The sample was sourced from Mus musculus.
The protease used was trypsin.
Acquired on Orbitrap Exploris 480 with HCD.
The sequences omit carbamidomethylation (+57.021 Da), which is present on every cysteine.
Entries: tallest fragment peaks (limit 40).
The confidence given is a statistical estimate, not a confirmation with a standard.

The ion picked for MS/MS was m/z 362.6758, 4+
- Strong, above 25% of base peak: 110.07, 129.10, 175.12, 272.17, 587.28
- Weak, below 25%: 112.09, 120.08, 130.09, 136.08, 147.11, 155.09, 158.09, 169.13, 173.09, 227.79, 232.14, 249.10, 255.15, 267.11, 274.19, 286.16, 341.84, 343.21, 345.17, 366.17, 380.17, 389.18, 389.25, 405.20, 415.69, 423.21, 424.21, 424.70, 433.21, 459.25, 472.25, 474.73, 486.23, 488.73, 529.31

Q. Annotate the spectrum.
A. y(1) +R 175.12, y(2) +P 272.17, y(3) +A 343.21, y(4) +E 472.25, b(2) +EH 267.11, b(3) +R 423.21, b(6)^2+ +PPC 389.18, b(7)^2+ +A 424.70, b(8)^2+ +Q 488.73, y(1)-17 158.09, y(2)-17 255.15, b(2)-18 249.10, b(3)-18 405.20, b(6)-18^2+ 380.17, b(7)-18^2+ 415.69, H immonium 110.07, R-17 immonium 112.09

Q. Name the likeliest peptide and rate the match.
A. EHRPPCAQEAPR (confidence 99%)

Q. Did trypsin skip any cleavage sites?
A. Count: 0.

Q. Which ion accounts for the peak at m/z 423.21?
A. The peak at m/z 423.21 is the ion b(3), which here means the first 3 residues (EHR), charge 1+.